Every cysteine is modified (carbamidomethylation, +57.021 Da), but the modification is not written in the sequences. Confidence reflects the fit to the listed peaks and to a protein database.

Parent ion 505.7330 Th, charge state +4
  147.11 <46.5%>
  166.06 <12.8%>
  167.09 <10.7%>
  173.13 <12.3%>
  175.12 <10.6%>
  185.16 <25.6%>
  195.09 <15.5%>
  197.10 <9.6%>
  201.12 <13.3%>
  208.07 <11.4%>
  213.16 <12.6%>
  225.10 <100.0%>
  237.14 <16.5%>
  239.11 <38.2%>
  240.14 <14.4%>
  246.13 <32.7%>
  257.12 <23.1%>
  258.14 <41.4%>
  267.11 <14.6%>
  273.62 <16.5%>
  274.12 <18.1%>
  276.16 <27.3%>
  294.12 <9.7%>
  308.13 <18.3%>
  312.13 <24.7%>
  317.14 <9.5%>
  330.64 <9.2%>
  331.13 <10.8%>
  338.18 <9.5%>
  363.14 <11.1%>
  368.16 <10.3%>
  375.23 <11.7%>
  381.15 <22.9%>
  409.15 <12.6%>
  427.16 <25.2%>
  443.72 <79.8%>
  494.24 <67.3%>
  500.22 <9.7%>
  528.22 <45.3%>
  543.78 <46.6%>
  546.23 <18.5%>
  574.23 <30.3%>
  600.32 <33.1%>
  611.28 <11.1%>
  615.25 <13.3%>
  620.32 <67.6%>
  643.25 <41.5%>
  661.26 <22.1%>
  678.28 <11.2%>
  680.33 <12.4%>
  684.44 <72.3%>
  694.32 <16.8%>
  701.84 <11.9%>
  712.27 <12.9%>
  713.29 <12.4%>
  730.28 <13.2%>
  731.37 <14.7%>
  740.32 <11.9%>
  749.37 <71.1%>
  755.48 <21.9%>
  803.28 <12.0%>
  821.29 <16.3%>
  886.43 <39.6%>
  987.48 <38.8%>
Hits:
* SHSSFS[+27.9949]CLVTHEGSTVEK [medium]
* SHSS[+27.9949]FSCLVTHEGSTVEK [very low]
The doubt is over which residue is modified.
Annotation (best match):
ion	m/z
y1	147.11
int. VT-CO	173.13
int. LV-CO	185.16
a2	197.10
int. VT	201.12
int. LV	213.16
b2	225.10
int. TH	239.11
int. CL-CO	246.13
y2-H2O	258.14
int. HE	267.11
b5^2	273.62
int. CL	274.12
y2	276.16
b3-H2O	294.12
b3	312.13
b6^2	331.13
int. VTH	338.18
y3	375.23
b4-H2O	381.15
y8^2	443.72
y9^2	494.24
b5-H2O	528.22
y10^2	543.78
b5	546.23
y11^2	600.32
y6	620.32
b6-H2O	643.25
b6	661.26
y12^2	680.33
y7	749.37
b7-H2O	803.28
b7	821.29
y8	886.43
y9	987.48

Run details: The material is from Ursus arctos arctos. Proteins were proteolysed with trypsin. Data were collected with HCD fragmentation on Q Exactive HF.